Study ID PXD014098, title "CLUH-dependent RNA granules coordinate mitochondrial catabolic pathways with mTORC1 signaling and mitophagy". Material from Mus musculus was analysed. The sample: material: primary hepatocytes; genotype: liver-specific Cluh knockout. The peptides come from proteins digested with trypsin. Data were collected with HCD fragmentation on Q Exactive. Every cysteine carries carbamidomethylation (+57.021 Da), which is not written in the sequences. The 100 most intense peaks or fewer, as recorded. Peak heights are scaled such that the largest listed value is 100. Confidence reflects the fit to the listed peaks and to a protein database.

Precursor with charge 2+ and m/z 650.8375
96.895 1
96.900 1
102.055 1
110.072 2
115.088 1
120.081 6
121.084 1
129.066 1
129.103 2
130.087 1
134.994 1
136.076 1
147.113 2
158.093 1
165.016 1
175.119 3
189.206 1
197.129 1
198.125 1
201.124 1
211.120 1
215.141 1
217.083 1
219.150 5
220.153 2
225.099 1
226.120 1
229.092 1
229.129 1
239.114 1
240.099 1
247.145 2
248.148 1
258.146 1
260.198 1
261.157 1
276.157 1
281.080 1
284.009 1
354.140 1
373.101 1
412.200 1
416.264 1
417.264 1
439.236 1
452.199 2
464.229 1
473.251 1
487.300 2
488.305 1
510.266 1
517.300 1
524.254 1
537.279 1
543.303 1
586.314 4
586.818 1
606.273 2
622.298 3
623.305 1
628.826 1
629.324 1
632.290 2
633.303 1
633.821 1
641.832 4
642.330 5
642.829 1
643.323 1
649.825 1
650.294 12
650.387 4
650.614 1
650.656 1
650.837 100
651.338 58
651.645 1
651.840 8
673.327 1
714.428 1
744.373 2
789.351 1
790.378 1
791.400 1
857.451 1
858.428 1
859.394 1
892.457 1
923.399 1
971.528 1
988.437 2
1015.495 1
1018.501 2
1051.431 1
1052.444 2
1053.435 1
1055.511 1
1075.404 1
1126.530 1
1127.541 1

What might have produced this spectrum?
1. ESARIAYTYAR, 0.99

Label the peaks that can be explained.
175.119 y1
510.266 y4
673.327 y5
744.373 y6
857.451 y7
586.314 y10++
217.083 b2
791.400 b7
892.457 b8
1055.511 b9
1126.530 b10
158.093 y1-NH3
229.129 y2-NH3
102.055 a1
641.832 prec-H2O++
642.330 prec-NH3++
650.837 prec++
136.076 imm Y
586.818 y10++ 13C
642.829 prec-NH3++ 13C
651.338 prec++ 13C
651.840 prec++ 13C2
1127.541 b10 13C